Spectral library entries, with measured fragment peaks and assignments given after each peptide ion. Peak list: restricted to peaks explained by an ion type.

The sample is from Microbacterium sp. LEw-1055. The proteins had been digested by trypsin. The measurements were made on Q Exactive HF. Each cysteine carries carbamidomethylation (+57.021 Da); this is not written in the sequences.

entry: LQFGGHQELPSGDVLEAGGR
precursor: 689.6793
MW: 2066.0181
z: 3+
peak	m/z	I	Annotation
1	1057.53	100	y11
2	1010.49	37	b9
3	960.47	18	y10
4	897.43	12	b8
5	873.44	11	y9
6	701.39	36	y7
7	622.30	11	b6-H2O
8	602.33	65	y6
9	489.24	53	y5
10	471.23	11	y5-H2O
11	360.20	80	y4
12	357.14	68	int(PSGD)
13	328.19	18	int(DVL)
14	289.16	11	y3
15	266.13	10	int(HQ)
16	242.15	69	b2
17	225.12	21	b2-NH3
18	185.09	19	int(PS)
19	175.12	56	y1
20	158.09	20	y1-NH3
Certainty: high, 99%